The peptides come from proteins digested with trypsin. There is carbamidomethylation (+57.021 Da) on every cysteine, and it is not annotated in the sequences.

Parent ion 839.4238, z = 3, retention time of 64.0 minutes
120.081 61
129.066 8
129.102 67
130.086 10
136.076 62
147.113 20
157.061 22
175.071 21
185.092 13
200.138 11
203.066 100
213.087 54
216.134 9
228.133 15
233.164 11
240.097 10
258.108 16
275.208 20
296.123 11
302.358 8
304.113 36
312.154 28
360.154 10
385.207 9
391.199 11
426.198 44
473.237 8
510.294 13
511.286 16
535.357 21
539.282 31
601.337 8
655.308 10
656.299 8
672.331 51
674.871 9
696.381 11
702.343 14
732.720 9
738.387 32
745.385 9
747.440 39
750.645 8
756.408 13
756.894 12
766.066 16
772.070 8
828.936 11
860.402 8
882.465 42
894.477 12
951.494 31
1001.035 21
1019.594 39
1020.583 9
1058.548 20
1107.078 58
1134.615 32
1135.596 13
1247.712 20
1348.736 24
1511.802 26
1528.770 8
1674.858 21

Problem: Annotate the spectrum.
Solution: 147.113 [y(1) +K], 275.208 [y(2) +K], 535.357 [y(4) +FL], 747.440 [y(6) +PD], 1019.594 [y(9) +GSK], 510.294 [y(9)^2+], 1134.615 [y(10) +D], 1247.712 [y(11) +L], 1348.736 [y(12) +T], 674.871 [y(12)^2+], 1511.802 [y(13) +Y], 756.408 [y(13)^2+], 1674.858 [y(14) +Y], 894.477 [y(15)^2+ +I], 951.494 [y(16)^2+ +N], 1001.035 [y(17)^2+ +V], 1058.548 [y(18)^2+ +D], 1107.078 [y(19)^2+ +P], 738.387 [y(19)^3+], 772.070 [y(20)^3+ +T], 203.066 [b(2) +SD], 304.113 [b(3) +T], 129.102 [y(1)-H2O], 130.086 [y(1)-NH3], 828.936 [y(14)-H2O^2+], 175.071 [a(2)], 185.092 [internal-PD-CO], 200.138 [internal-NI-CO], 213.087 [internal-PD], 216.134 [internal-SK], 228.133 [internal-NI], 312.154 [internal-PDV], 360.154 [internal-PDF], 391.199 [internal-NIY], 426.198 [internal-PDVN], 473.237 [internal-PDFL], 539.282 [internal-PDVNI], 601.337 [internal-PDFLK], 702.343 [internal-PDVNIY], 120.081 [immonium F], 136.076 [immonium Y], 1020.583 [y(9) M+1]

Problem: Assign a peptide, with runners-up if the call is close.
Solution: SDTPDVNIYYTLDGSKPDFLKK (confident)